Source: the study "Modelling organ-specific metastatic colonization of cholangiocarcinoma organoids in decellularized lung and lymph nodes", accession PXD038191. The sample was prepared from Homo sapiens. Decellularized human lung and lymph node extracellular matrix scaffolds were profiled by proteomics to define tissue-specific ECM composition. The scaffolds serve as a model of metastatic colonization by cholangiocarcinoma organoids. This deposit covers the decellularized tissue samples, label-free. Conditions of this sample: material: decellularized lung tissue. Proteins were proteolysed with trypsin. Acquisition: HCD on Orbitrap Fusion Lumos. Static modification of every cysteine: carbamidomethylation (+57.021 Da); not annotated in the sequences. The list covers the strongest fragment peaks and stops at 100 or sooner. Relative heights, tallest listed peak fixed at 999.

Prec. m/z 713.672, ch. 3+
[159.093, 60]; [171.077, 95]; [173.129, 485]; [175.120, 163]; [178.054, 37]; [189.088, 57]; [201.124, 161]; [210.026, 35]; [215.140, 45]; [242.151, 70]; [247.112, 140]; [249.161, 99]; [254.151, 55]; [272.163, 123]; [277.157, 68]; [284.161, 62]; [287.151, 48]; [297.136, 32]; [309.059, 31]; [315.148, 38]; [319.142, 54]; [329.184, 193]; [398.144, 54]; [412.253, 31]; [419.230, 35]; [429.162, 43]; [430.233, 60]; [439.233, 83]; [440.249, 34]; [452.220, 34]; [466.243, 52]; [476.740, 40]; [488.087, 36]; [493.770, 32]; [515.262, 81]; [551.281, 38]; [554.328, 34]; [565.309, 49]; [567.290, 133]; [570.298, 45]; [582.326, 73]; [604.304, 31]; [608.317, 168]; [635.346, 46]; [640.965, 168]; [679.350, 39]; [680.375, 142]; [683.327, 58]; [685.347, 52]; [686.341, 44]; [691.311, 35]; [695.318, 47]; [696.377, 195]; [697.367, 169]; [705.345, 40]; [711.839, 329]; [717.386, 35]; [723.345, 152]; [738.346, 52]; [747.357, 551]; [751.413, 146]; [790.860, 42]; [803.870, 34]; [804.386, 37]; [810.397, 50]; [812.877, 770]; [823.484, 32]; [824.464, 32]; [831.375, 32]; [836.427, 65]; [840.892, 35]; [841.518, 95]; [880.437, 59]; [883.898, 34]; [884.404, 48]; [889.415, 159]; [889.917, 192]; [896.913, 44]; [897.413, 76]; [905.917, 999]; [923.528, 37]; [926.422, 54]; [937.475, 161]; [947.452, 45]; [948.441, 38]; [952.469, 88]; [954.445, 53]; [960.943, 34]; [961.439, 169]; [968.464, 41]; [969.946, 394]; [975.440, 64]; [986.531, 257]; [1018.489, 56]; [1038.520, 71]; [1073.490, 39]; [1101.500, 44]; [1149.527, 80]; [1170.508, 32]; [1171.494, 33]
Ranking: unassigned
Precursor neutral mass: 2137.994 Da